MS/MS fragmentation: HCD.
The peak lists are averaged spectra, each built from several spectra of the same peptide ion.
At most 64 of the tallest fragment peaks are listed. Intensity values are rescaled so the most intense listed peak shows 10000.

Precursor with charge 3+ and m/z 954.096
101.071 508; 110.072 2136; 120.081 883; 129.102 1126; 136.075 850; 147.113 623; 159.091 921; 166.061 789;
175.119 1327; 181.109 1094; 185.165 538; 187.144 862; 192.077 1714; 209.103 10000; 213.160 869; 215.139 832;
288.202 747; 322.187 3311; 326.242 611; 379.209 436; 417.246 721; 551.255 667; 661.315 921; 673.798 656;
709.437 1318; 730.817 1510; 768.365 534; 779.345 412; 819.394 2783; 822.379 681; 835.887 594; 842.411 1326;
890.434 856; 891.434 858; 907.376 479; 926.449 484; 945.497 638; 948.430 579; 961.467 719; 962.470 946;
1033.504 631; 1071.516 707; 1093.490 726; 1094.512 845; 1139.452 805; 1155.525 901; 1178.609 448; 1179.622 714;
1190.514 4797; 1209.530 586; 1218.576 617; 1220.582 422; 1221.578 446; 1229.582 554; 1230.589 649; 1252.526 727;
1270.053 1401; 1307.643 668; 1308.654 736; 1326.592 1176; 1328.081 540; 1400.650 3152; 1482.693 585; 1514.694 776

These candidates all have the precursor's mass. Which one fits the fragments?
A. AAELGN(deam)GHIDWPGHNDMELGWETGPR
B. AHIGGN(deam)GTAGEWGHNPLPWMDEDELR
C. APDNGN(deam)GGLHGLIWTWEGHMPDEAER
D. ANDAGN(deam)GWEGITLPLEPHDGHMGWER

B, i.e. AHIGGN(deam)GTAGEWGHNPLPWMDEDELR. The counts of b and y ions that match are 1 for A, 20 for B, 2 for C and 1 for D.

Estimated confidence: firm
Matched peaks: 175.119 -> y1, 288.202 -> y2, 417.246 -> y3, 661.315 -> y5, 907.376 -> y7, 1190.514 -> y9, 1400.650 -> y11, 1514.694 -> y12, 1155.525 -> y20++, 1270.053 -> y23++, 1326.592 -> y24++, 209.103 -> b2, 322.187 -> b3, 379.209 -> b4, 551.255 -> b6, 1209.530 -> b13, 673.798 -> b14++, 730.817 -> b15++, 779.345 -> b16++, 835.887 -> b17++, 181.109 -> a2, 110.072 -> immonium H, 159.091 -> immonium W